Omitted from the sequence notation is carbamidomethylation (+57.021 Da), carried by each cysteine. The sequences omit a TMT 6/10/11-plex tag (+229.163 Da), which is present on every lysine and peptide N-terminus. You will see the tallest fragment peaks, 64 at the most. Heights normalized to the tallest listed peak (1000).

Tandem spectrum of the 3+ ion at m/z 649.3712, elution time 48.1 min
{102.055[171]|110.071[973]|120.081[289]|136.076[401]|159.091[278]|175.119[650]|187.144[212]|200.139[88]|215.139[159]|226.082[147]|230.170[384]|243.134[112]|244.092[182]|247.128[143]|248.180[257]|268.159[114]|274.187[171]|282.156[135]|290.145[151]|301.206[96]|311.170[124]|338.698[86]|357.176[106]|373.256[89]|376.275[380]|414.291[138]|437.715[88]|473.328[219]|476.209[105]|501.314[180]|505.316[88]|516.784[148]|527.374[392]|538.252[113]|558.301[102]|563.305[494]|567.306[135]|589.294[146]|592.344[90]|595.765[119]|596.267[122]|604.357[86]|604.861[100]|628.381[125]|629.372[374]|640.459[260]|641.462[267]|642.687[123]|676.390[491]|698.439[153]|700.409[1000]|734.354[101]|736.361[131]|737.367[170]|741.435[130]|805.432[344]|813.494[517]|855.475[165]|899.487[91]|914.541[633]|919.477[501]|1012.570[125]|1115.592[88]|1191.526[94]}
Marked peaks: 102.055 [E immonium] | 175.119 [y1] | 230.170 [cleaved tag] | 274.187 [y2] | 357.176 [internal LEN] | 373.256 [y3] | 501.314 [y4] | 563.305 [b3] | 629.372 [y5] | 676.390 [b4] | 700.409 [y6] | 741.435 [b5-CH4SO] | 805.432 [b5] | 813.494 [y7] | 855.475 [b6-CH4SO] | 914.541 [y8] | 919.477 [b6] | 1115.592 [b8-H2O]
First choice: M(+15.99)SVLENLTIAQQVVR (secure)
Precursor error: +2.5 ppm; Share of listed intensity explained: 44%; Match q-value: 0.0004; Species: Oceanidesulfovibrio marinus; Specificity: one end was not made by the enzyme

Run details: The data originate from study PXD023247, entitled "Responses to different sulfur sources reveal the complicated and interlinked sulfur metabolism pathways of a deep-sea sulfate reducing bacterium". Biological source: Oceanidesulfovibrio marinus. The sample: run type: fraction series; strain: CS1; material: cells. Proteolysis: trypsin. Mass spectrometer: Q Exactive Plus. Fragmentation method: HCD.